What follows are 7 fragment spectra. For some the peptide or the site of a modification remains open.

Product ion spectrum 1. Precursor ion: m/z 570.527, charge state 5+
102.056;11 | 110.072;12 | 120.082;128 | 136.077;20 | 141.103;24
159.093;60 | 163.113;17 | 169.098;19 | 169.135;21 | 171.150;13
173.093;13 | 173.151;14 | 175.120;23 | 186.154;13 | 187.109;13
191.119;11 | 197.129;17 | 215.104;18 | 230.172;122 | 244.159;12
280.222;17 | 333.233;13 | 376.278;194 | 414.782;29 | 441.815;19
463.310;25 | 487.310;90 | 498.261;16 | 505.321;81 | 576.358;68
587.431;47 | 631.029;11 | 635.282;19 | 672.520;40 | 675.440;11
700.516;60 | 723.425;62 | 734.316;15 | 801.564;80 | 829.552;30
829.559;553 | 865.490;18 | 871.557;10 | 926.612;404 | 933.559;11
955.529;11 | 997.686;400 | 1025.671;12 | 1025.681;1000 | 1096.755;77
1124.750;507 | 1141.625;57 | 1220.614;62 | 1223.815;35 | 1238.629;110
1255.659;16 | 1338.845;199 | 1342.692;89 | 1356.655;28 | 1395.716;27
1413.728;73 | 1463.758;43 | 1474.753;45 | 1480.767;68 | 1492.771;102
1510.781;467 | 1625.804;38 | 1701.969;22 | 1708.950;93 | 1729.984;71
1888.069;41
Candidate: unidentified

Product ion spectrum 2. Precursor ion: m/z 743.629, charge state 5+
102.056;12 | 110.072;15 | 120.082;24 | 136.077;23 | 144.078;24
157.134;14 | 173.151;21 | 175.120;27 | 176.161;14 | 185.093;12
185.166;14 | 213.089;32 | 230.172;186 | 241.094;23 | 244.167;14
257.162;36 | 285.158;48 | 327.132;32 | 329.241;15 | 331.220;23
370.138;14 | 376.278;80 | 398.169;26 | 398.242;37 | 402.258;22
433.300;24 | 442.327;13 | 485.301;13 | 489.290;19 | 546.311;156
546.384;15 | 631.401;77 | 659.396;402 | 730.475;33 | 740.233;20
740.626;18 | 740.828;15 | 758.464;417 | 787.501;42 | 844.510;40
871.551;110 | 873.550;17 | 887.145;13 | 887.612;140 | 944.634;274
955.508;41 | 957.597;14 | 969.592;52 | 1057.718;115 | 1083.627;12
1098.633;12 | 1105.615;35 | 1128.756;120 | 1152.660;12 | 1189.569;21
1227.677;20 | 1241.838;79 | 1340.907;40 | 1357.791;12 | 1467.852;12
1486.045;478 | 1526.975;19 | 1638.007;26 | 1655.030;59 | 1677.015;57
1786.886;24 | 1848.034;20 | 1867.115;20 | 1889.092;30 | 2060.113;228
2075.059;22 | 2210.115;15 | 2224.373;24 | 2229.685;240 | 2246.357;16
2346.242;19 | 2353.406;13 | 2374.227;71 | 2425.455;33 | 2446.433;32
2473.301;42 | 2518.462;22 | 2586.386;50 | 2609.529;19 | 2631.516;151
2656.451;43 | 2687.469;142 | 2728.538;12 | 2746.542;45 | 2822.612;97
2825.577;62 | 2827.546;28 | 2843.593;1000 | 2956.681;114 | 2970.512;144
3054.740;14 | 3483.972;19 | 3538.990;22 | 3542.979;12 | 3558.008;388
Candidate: (+229.16)-TASGIVIPDNAAEK(+229.16)PDQGEVLAIGPGK(+229.16)K(+229.16) + a sodium ion in place of a proton (+21.982 Da) (site open) 90%
Annotation: 102.056 imm(E), 185.093 internal PD-CO, 213.089 internal PD, 230.172 tag ion, 327.132 internal PDN, 331.220 b1, 376.278 y1, 398.169 internal PDNA, 402.258 b2, 489.290 b3, 546.311 b4, 631.401 a5, 659.396 b5, 740.233 prec-NH3(5+), 758.464 b6, 871.551 b7, 887.612 y4, 944.634 y5, 1057.718 y6, 1083.627 b9, 1128.756 y7, 1241.838 y8, 1340.907 y9, 1526.975 y11, 1638.007 y12-NH3, 1655.030 y12, 1848.034 b14, 1867.115 y14, 2060.113 b16, 2224.373 y15, 2346.242 a19, 2374.227 b19, 2446.433 y17, 2473.301 b20, 2586.386 b21, 2631.516 y19, 2728.538 y20-H2O, 2746.542 y20, 2825.577 y21-H2O, 2827.546 b24, 2843.593 y21, 2956.681 y22

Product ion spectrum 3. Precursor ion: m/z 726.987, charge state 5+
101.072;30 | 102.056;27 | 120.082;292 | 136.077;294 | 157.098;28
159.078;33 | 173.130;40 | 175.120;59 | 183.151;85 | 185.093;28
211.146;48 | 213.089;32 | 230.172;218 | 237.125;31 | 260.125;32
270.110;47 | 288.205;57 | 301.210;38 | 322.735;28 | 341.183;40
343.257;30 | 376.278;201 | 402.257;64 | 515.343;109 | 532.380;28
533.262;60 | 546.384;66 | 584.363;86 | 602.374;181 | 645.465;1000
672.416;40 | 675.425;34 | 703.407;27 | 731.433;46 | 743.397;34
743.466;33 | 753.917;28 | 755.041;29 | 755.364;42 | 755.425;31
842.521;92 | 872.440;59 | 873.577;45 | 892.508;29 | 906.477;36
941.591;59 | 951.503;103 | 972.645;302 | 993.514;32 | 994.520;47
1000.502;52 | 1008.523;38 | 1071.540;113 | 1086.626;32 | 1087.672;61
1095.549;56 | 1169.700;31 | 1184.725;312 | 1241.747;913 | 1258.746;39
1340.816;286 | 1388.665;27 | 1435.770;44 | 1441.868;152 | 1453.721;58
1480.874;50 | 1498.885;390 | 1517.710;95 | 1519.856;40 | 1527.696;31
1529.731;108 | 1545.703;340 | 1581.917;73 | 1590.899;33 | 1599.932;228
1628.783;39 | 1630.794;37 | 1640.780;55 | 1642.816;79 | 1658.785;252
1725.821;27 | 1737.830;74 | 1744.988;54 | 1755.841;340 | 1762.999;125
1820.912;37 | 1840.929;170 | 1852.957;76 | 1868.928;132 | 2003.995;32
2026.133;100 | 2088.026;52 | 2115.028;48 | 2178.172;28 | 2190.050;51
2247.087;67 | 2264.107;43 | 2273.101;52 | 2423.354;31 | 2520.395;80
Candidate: (+229.16)-ATLSFSDGSPSVELPIYTGTVGPDVIDIRK(+229.16), carrying a potassium ion in place of a proton (+37.956 Da) at an undetermined site 90%
Annotation: 120.082 imm(F), 136.077 imm(Y), 157.098 internal VG, 159.078 internal TG, 183.151 internal LP-CO, 185.093 internal SP, 211.146 internal LP, 213.089 internal PD, 230.172 tag ion, 260.125 internal TGT, 270.110 internal GPD, 301.210 b1, 376.278 y1, 402.257 b2, 515.343 b3, 532.380 y2, 584.363 b4-H2O, 602.374 b4, 645.465 y3, 731.433 b5-H2O, 743.466 y4-NH3, 873.577 y5, 951.503 b7, 972.645 y6, 1008.523 b8, 1087.672 y7, 1095.549 b9, 1184.725 y8, 1241.747 y9, 1340.816 y10, 1441.868 y11, 1480.874 y12-H2O, 1498.885 y12, 1517.710 a13, 1527.696 b13-H2O, 1545.703 b13, 1581.917 y13-H2O, 1599.932 y13, 1630.794 a14, 1640.780 b14-H2O, 1658.785 b14, 1737.830 b15-H2O, 1744.988 y14-H2O, 1755.841 b15, 1762.999 y14, 1840.929 a16, 1868.928 b16, 2115.028 b18-H2O, 2190.050 b19, 2273.101 b20-H2O

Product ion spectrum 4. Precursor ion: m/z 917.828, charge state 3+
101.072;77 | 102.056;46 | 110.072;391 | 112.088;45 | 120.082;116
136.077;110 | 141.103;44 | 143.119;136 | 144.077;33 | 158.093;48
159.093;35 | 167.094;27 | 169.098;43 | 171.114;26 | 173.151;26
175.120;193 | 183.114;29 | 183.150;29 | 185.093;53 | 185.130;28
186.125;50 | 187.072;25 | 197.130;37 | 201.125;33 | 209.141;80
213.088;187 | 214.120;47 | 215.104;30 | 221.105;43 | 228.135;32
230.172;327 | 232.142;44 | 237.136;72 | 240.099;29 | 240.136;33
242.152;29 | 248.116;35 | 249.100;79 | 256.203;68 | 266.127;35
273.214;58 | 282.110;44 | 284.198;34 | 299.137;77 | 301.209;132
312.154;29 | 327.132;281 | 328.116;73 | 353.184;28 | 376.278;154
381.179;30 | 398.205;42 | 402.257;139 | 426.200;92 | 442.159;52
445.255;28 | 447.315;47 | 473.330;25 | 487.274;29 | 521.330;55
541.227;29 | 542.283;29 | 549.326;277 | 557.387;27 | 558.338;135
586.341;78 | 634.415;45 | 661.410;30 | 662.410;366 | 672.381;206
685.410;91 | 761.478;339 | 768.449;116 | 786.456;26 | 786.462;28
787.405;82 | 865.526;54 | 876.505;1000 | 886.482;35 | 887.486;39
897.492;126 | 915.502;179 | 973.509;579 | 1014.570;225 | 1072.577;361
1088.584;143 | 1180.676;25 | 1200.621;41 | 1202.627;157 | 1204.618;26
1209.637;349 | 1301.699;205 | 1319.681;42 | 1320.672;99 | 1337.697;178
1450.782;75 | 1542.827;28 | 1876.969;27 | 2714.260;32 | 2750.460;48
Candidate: (+229.16)-ATFIVDPDNVIQHVSVN(+0.98)NLNVGR 95%
Modified residues: a TMT 6/10/11-plex tag on the N-terminus and deamidation on N17
Theoretical neutral mass: 2750.4554 Da
Annotation: 101.072 imm(Q), 110.072 imm(H), 112.088 imm(R-NH3), 120.082 imm(F), 158.093 y1-NH3, 175.120 y1, 185.093 internal DP-CO, 186.125 internal NV-CO, 209.141 internal HV-CO, 213.088 internal DP, 214.120 internal NV, 215.104 internal VD, 228.135 internal NL, 230.172 tag ion, 232.142 y2, 237.136 internal HV, 242.152 internal IQ, 266.127 internal QH, 273.214 a1, 301.209 b1, 312.154 internal VDP, 327.132 internal PDN, 328.116 internal DPD, 402.257 b2, 426.200 internal PDNV, 442.159 internal DPDN, 445.255 y4, 521.330 a3, 549.326 b3, 558.338 y5, 634.415 a4, 662.410 b4, 672.381 y6, 761.478 b5, 787.405 y7, 876.505 b6, 886.482 y8, 887.486 y8 13C, 973.509 y9, 1072.577 y10, 1088.584 b8, 1202.627 b9, 1209.637 y11, 1301.699 b10, 1319.681 y12-H2O, 1320.672 y12-NH3, 1337.697 y12, 1450.782 y13

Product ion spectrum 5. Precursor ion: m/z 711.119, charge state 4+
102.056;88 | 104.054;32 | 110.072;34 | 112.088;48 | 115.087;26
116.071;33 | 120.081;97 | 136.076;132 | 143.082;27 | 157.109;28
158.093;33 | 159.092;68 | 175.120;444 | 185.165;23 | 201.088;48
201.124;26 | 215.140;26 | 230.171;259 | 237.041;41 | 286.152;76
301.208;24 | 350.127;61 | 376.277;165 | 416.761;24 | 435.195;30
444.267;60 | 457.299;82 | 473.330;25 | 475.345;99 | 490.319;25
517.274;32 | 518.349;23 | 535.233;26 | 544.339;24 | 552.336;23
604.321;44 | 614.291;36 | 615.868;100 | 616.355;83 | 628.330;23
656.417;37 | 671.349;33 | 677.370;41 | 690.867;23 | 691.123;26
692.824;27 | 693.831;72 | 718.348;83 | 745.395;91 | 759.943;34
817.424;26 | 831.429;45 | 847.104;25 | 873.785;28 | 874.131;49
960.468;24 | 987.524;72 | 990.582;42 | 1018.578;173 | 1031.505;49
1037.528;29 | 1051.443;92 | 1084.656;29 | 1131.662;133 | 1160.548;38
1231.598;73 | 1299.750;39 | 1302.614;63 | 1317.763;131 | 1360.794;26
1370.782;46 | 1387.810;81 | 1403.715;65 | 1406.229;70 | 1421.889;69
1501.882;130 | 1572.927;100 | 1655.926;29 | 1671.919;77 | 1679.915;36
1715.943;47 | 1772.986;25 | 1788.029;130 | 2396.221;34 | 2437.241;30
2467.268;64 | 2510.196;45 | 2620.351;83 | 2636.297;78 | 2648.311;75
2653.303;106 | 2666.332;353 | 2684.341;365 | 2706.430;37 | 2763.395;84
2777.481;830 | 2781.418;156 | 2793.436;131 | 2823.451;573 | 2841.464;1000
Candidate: (+229.16)-MNK(+229.16)GELVSAIAAEAELSNAAAER plus a calcium ion in place of two protons (+37.947 Da), site not determined 90%
Annotation: 102.056 imm(E), 104.054 imm(M), 112.088 imm(R-NH3), 157.109 y1-H2O, 158.093 y1-NH3, 175.120 y1, 230.171 tag ion, 286.152 y2-H2O, 416.761 b3(2+), 517.274 y5, 535.233 y10(2+), 614.291 y6-NH3, 615.868 b7(2+), 718.348 y7, 831.429 y8, 990.582 a5, 1018.578 b5, 1051.443 y10-H2O, 1131.662 b6, 1299.750 b8-H2O, 1317.763 b8, 1370.782 b9-H2O, 1501.882 b10, 1572.927 b11, 1772.986 b13, 2396.221 b19, 2467.268 b20, 2841.464 prec

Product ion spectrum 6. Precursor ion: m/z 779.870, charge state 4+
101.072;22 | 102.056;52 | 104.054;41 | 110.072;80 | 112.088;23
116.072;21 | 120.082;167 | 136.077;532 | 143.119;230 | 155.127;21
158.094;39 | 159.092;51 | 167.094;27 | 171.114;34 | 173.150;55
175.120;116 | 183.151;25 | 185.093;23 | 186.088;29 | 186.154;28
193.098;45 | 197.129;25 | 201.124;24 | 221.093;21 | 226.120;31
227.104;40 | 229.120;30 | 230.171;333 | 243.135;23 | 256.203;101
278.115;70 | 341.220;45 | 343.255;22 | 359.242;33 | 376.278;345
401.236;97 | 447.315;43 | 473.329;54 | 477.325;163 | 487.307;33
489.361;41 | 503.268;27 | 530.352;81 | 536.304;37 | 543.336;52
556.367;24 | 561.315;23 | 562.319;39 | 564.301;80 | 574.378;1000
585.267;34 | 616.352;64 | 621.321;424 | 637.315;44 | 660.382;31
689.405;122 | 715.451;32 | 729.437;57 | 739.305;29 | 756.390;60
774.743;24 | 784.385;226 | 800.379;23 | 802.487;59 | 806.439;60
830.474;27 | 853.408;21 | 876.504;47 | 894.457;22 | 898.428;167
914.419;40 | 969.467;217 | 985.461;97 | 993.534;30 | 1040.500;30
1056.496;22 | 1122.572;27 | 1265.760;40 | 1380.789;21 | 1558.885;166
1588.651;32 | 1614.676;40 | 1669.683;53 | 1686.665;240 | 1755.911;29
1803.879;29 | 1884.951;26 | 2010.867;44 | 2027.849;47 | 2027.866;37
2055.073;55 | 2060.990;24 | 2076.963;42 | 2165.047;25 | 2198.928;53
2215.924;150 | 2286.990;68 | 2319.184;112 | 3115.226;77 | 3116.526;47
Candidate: (+229.16)-GNYGYNAASGEYGDLVEMGVLDPTK(+229.16) with a calcium ion in place of two protons (+37.947 Da); the site is not settled 90%
Annotation: 102.056 imm(E), 104.054 imm(M), 136.077 imm(Y), 158.094 internal NA-CO, 186.088 internal NA, 193.098 internal YG-CO, 201.124 internal VE-CO, 221.093 internal YG, 229.120 internal VE, 230.171 tag ion, 278.115 internal NY, 376.278 y1, 401.236 b2, 477.325 y2, 536.304 a3, 556.367 y3-H2O, 564.301 b3, 574.378 y3, 621.321 b4, 689.405 y4, 756.390 a5, 784.385 b5, 802.487 y5, 898.428 b6, 969.467 b7, 1040.500 b8, 1686.665 b14, 1803.879 y14, 2027.849 b17, 2076.963 y17, 2215.924 b19

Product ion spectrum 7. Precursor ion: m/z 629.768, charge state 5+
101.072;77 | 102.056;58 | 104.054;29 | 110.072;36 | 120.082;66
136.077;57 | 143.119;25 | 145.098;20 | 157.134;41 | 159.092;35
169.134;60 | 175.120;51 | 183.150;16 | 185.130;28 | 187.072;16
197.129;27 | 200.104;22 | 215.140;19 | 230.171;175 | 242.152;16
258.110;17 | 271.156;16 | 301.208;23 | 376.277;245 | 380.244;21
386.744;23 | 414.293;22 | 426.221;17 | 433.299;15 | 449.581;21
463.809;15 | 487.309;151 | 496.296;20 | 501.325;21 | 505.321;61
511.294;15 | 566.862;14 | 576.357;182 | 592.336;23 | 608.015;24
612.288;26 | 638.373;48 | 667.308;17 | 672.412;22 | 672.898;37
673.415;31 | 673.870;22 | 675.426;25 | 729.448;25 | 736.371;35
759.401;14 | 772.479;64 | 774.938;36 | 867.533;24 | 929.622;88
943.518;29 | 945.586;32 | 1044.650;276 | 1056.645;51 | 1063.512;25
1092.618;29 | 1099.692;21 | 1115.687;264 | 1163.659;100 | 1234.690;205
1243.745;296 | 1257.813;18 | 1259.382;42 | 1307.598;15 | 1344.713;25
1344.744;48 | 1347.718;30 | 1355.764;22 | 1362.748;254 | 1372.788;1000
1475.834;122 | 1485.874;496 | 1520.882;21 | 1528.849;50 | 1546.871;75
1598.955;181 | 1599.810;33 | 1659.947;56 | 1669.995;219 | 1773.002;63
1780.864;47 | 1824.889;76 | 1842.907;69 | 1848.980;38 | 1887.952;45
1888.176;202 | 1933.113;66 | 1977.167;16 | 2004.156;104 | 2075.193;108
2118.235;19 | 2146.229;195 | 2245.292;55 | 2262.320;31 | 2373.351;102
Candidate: no confident match

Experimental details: Organism: Cupriavidus necator H16. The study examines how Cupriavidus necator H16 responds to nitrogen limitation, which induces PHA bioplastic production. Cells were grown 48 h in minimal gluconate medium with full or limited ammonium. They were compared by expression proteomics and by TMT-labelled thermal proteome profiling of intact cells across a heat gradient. Proteins were subjected to digestion with trypsin. Which instrument? Q Exactive. The peak lists were processed by MaxQuant, which moves fragments of known charge to their 1+ m/z.